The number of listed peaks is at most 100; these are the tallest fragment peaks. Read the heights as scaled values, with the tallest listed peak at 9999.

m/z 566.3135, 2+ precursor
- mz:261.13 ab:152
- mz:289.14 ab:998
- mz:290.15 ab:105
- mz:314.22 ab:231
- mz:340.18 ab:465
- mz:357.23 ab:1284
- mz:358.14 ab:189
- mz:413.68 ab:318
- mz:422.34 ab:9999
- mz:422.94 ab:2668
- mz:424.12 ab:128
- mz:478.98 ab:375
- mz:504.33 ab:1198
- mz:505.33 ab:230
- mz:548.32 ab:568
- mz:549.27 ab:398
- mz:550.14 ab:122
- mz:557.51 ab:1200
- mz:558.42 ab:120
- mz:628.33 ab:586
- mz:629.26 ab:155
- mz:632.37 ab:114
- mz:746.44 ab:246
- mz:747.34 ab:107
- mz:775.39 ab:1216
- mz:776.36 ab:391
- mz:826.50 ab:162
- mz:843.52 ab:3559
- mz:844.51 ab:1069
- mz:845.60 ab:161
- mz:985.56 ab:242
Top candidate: (+27.99)-FLPNQFPLK (probable)
Elemental formula: C56H82N12O13
Error: +0.0 ppm
Share of listed intensity explained: 82%
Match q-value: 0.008
Protein: SWI/SNF chromatin-remodeling complex subunit SWI1 (SWI1, P09547)
Protein positions: 870-878
Organism: Saccharomyces cerevisiae
Observed mass: 1130.612 Da
Assigned peaks: y3 (357.23) | y4 (504.33) | y6 (746.44) | y7 (843.52) | y7++ (422.34) | y8++ (478.98) | b2 (289.14) | b5 (628.33) | b6 (775.39) | b8 (985.56) | y3-NH3 (340.18) | a2 (261.13) | p-H2O++ (557.51) | y4 iso1 (505.33) | b5 iso1 (629.26) | y6 iso1 (747.34) | b6 iso1 (776.36) | y7 iso1 (844.51)

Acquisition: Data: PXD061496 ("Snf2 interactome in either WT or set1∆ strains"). The sample derives from Saccharomyces cerevisiae. The study asks whether the histone H3K4 methyltransferase complex SET1C/COMPASS interacts with and methylates the SWI/SNF remodeler subunit Snf2 in vivo. GFP-tagged Snf2 was affinity-purified with GFP nanobodies from wild-type and set1 deletion yeast strains (three biological replicates each, plus untagged controls), and co-purifying proteins and modifications were identified by LC-MS/MS. Conditions of this sample: material: Snf2-GFP affinity purification; extract: GFP nanobody pull-down, in-gel trypsin digest. Digestion enzyme: trypsin. The mass spectrometer was Orbitrap Fusion. MS2 resolution: low (0.5 m/z tolerance).